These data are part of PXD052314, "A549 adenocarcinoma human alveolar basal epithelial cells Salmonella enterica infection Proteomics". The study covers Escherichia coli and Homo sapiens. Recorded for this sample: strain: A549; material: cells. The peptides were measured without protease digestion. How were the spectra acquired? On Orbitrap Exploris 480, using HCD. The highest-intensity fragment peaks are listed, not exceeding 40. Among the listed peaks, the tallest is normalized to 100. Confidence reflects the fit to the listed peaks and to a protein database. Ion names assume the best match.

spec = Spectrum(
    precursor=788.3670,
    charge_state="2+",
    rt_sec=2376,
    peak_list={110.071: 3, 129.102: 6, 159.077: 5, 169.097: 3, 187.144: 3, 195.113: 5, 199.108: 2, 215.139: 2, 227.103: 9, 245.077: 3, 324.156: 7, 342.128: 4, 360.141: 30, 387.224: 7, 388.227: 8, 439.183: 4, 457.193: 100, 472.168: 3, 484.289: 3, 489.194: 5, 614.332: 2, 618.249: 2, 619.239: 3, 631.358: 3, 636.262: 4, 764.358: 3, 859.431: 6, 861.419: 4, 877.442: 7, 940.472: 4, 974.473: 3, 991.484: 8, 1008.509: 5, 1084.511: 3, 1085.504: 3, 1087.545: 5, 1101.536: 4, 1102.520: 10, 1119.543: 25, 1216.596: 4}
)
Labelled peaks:
m/z 360.141: y3
m/z 457.193: y4
m/z 940.472: y8
m/z 1087.545: y9
m/z 159.077: b2
m/z 489.194: b5
m/z 636.262: b6
m/z 764.358: b7
m/z 877.442: b8
m/z 991.484: b9
m/z 1119.543: b10
m/z 1216.596: b11
m/z 245.077: y2-H2O
m/z 342.128: y3-H2O
m/z 439.183: y4-H2O
m/z 472.168: b5-NH3
m/z 618.249: b6-H2O
m/z 619.239: b6-NH3
m/z 859.431: b8-H2O
m/z 1101.536: b10-H2O
m/z 1102.520: b10-NH3
m/z 195.113: internal-PP
m/z 199.108: internal-PE-CO
m/z 227.103: internal-PE
m/z 324.156: internal-PPE
m/z 484.289: internal-KLNQ
Hits:
1) TGSNEFKLNQPPED, probability 0.99
Mass error: -1.2 ppm
Bonds covered: 8 of 13
From protein: Mitotic checkpoint protein BUB3 (BUB3, O43684)
Protein's organism: Homo sapiens
Order not shown by the fragments: T1-G2, S3-E5, P12-D14